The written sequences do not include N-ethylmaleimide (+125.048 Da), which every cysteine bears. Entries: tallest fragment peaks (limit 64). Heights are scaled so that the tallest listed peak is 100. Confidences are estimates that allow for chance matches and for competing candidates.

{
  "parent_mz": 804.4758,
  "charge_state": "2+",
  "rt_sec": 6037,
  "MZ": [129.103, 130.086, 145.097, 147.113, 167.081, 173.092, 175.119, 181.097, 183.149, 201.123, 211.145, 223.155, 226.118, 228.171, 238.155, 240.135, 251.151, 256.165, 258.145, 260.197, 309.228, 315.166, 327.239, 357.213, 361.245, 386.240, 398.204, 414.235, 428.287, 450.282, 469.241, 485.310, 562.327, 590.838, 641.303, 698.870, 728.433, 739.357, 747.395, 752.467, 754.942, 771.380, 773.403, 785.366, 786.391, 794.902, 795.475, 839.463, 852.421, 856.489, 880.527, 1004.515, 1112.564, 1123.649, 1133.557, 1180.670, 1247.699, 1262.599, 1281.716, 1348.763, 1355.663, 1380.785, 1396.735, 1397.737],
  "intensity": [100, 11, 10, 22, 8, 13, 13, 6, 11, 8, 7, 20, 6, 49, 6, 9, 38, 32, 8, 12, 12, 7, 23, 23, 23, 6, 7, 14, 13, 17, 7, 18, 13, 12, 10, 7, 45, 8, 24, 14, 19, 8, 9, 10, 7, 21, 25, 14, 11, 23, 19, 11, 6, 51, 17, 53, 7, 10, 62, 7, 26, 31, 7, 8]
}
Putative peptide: VKVTGPGIQPNGVTIK - high
Modifications: none; Mass error: -2.2 ppm; Share of listed intensity explained: 62%; Backbone bonds with an ion: 10 of 15; Protein's organism: Drosophila melanogaster; Observed mass: 1606.937 Da
Interpreted peaks: 129.103 is y1-H2O+, 130.086 is y1-NH3+, 147.113 is y1+, 201.123 is internal-VT, 211.145 is b2-NH3+, 226.118 is internal-QP, 228.171 is b2+, 240.135 is internal-VTG-H2O, 258.145 is internal-VTG, 260.197 is y2+, 309.228 is b3-H2O+, 327.239 is b3+, 361.245 is y3+, 386.240 is internal-KVTG, 428.287 is b4+, 469.241 is internal-PNGVT, 485.310 is b5+, 562.327 is y11++, 590.838 is y12++, 728.433 is y7+, 752.467 is b8+, 754.942 is y15++, 795.475 is parent-H2O++, 839.463 is y8-NH3+, 856.489 is y8+, 880.527 is b9+, 1123.649 is y11+, 1180.670 is y12+, 1281.716 is y13+, 1348.763 is b14+, 1380.785 is y14+

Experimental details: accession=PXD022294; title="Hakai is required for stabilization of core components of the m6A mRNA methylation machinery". Species: Drosophila melanogaster. Experimental condition: strain: S2R+; material: cells; genotype: control knockdown (lacZ dsRNA). The digestion used trypsin. Precursors were fragmented using HCD; instrument: Q Exactive Plus.